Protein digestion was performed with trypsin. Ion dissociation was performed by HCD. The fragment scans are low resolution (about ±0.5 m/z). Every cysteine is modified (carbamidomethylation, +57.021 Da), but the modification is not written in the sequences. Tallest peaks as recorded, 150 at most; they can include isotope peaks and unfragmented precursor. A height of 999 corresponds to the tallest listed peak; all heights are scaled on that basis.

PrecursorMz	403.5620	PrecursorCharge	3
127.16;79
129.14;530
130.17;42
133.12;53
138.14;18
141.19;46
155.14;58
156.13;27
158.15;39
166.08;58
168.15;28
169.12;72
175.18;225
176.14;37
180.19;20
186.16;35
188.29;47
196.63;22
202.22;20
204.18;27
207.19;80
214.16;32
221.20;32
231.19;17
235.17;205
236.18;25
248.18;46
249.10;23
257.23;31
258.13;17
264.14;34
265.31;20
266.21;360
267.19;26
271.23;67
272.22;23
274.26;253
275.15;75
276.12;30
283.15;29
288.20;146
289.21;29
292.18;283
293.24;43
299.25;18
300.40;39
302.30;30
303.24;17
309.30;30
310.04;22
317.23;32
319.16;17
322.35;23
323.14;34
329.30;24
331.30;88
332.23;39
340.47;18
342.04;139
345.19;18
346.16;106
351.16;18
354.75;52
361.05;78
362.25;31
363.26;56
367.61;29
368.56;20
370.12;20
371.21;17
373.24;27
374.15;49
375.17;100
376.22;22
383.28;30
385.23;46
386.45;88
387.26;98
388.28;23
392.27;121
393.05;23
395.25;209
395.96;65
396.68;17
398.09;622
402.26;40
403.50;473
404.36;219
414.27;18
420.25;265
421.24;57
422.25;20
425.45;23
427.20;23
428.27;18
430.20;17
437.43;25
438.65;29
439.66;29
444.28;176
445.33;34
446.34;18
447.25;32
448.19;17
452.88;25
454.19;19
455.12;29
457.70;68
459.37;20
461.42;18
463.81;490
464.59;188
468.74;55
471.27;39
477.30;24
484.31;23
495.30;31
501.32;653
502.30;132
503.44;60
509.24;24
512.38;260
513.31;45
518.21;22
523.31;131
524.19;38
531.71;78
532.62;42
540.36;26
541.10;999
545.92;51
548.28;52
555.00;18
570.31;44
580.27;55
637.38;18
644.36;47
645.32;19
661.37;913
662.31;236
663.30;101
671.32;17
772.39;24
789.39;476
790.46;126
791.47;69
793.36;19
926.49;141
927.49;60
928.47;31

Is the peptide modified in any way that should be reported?
None.

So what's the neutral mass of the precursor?
The value is 1207.664 Da, the product of (m/z − 1.00728) and 3.

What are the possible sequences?
ASPYEIIFLR - strong, 85%; or anything else - very weak, 15%

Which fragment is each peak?
661.37: y5 or b6 | 175.18: y1 | 288.20: y2 | 331.30: y5 2+ or b6 2+